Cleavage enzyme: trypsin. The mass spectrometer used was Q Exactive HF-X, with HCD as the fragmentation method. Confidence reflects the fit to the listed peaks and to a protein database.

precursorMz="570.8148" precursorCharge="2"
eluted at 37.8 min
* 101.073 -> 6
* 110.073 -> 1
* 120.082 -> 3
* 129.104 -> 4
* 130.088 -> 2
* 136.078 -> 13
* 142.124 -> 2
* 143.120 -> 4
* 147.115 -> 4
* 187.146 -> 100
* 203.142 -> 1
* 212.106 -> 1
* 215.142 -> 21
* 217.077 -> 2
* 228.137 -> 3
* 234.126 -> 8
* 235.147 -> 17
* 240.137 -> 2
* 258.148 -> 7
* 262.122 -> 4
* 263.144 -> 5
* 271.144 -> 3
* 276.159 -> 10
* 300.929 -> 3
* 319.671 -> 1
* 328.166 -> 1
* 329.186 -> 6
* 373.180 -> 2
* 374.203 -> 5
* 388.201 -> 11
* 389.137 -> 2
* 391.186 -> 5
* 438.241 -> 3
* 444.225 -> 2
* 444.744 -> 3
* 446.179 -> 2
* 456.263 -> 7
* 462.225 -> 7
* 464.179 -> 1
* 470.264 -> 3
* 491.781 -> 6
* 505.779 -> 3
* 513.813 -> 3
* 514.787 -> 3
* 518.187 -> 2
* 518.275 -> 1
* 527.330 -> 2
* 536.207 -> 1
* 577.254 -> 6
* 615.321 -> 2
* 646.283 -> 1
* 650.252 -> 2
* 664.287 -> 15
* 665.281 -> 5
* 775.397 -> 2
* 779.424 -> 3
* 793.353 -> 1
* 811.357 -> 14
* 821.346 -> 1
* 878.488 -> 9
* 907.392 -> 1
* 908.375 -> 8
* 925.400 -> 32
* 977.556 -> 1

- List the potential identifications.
  1) YVVNNIYQK | 99%

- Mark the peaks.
  147.12  y1
438.24  y3
779.42  y6
878.49  y7
977.56  y8
263.14  b2
129.10  y1-H2O
130.09  y1-NH3
258.15  y2-NH3
235.15  a2
101.07  immonium Q
136.08  immonium Y
Apparently also in the isolation window: TLNFSDADEK, charge 2, m/z 570.27; its peaks: b2 215.14, y2 276.16, b3 329.19, y3 391.19, y4 462.23, y5 577.25, y6 664.29, y7 811.36, y8 925.40